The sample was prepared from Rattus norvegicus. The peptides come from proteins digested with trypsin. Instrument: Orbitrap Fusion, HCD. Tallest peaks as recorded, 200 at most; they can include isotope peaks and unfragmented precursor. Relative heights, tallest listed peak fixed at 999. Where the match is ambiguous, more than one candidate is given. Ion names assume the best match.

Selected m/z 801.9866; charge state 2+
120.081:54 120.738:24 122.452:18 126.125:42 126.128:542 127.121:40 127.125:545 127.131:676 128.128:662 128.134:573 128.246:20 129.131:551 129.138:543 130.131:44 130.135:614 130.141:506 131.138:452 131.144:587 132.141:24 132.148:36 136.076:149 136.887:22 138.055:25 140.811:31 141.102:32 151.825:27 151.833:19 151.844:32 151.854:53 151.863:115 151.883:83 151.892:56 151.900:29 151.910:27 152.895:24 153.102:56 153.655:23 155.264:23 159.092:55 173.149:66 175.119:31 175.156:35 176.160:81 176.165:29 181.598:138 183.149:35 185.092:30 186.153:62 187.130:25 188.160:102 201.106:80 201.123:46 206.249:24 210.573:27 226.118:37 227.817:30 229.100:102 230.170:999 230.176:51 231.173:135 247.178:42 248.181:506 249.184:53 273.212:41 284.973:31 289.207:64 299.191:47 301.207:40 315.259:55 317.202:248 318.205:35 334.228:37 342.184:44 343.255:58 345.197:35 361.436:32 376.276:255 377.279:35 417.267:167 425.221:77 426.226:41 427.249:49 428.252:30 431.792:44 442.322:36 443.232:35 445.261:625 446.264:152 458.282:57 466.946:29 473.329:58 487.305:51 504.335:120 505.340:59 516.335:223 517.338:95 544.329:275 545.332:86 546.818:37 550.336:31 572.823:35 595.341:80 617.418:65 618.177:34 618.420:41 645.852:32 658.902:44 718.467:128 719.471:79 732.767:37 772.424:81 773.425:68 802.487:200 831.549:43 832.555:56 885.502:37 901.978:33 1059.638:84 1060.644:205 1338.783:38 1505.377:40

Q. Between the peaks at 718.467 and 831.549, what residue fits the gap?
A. It works out to 113.082, which fits leucine or isoleucine (L/I) (residue mass 113.084).

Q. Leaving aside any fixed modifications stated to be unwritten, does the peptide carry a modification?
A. Yes. To be listed: a TMT 6/10/11-plex tag on the N-terminus and a TMT 6/10/11-plex tag on K10.

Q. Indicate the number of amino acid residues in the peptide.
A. Its length is 10 residues.

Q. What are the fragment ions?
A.
| m/z | ion |
|---|---|
| 126.125 | reporter ion |
| 126.128 | reporter ion |
| 127.121 | reporter ion |
| 127.125 | reporter ion |
| 127.131 | reporter ion |
| 128.128 | reporter ion |
| 128.134 | reporter ion |
| 129.131 | reporter ion |
| 129.138 | reporter ion |
| 130.131 | reporter ion |
| 130.135 | reporter ion |
| 130.141 | reporter ion |
| 131.138 | reporter ion |
| 131.144 | reporter ion |
| 132.141 | reporter ion iso1 |
| 132.148 | reporter ion iso1 |
| 230.170 | intact tag |
| 231.173 | intact tag iso1 |
| 289.207 | a1 |
| 317.202 | b1 |
| 318.205 | b1 iso1 |
| 342.184 | int. PMI |
| 376.276 | y1 |
| 377.279 | y1 iso1 |
| 417.267 | a2 |
| 427.249 | b2-H2O |
| 428.252 | b2-H2O iso1 |
| 443.232 | int. PMIT |
| 445.261 | b2 |
| 446.264 | b2 iso1 |
| 487.305 | y2-NH3 |
| 504.335 | y2 |
| 505.340 | y2 iso1 |
| 516.335 | a3 |
| 517.338 | a3 iso1 |
| 544.329 | b3 |
| 545.332 | b3 iso1 |
| 617.418 | y3 |
| 618.420 | y3 iso1 |
| 718.467 | y4 |
| 719.471 | y4 iso1 |
| 772.424 | b5 |
| 773.425 | b5 iso1 |
| 831.549 | y5 |
| 885.502 | b6 |
| 1059.638 | y7 |

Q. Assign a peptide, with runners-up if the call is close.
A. (+229.16)-SQVPMITLQK(+229.16)
Match probability: 99%

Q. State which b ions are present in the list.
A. b1, b2, b3, b5 and b6.